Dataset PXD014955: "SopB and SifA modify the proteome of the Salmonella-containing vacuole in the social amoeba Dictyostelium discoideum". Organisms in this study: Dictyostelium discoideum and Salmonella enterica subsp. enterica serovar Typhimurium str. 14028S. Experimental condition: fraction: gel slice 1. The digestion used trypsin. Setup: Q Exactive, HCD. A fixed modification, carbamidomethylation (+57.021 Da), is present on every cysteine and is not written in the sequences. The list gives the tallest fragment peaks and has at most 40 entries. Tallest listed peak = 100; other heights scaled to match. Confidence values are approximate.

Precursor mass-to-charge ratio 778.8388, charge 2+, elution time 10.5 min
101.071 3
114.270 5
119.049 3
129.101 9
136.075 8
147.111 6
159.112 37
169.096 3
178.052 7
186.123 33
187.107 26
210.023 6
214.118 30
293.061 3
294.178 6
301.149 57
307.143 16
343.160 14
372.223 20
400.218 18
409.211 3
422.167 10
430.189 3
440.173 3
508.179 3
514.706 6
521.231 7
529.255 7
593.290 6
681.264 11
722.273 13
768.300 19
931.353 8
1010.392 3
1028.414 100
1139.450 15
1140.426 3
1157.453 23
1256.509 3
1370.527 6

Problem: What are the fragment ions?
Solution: 147.111 is y1 +K | 307.143 is y2 +C | 422.167 is y3 +D | 521.231 is y4 +V | 681.264 is y5 +C | 768.300 is y6 +S | 931.353 is y7 +Y | 1028.414 is y8 +P | 514.706 is y8++ | 1157.453 is y9 +E | 1256.509 is y10 +V | 187.107 is b2 +SV | 301.149 is b3 +N | 400.218 is b4 +V | 529.255 is b5 +E | 129.101 is y1-H2O | 1010.392 is y8-H2O | 1139.450 is y9-H2O | 1140.426 is y9-NH3 | 169.096 is b2-H2O | 159.112 is a2 | 372.223 is a4 | 186.123 is internal VN-CO | 214.118 is internal VN | 343.160 is internal NVE | 508.179 is internal PYSC | 722.273 is internal PYSCVD | 136.075 is immonium Y

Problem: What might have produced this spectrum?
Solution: SVNVEPYSCVDCK (99%)